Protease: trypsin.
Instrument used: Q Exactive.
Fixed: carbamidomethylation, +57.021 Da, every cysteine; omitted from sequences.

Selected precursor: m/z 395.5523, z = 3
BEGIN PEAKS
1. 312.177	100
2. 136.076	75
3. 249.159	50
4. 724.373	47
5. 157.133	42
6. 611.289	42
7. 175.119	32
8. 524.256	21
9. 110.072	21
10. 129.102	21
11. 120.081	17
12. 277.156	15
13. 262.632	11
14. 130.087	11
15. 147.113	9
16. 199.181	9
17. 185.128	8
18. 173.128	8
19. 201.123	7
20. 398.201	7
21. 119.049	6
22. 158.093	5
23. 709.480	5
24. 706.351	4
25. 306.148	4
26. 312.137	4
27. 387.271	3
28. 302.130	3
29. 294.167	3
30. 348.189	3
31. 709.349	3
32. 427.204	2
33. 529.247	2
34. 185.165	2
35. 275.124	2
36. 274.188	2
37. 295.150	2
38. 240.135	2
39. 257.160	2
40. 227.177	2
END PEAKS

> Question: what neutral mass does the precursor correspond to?
1183.635 Da, calculated as (m/z − 1.00728) × 3.

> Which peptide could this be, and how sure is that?
ALYIISPDHR
Match confidence: 99%
Also possible: none

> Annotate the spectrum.
  175.12 y1
  312.18 y2
  427.20 y3
  524.26 y4
  262.63 y4++
  611.29 y5
  306.15 y5++
  724.37 y6
  185.13 b2
  348.19 b3
  158.09 y1-NH3
  294.17 y2-H2O
  295.15 y2-NH3
  157.13 a2
  173.13 IS-CO internal
  199.18 II-CO internal
  201.12 IS internal
  227.18 II internal
  249.16 LY-CO internal
  277.16 LY internal
  110.07 imm. H
  136.08 imm. Y

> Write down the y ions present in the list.
y1, y2, y3, y4, y5 and y6.

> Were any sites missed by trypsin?
No, none.

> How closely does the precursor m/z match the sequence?
A theoretical m/z of 395.5523 puts the error at +0.1 ppm.

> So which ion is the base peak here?
m/z 312.177 = y2; the last 2 residues (HR), charge 1+.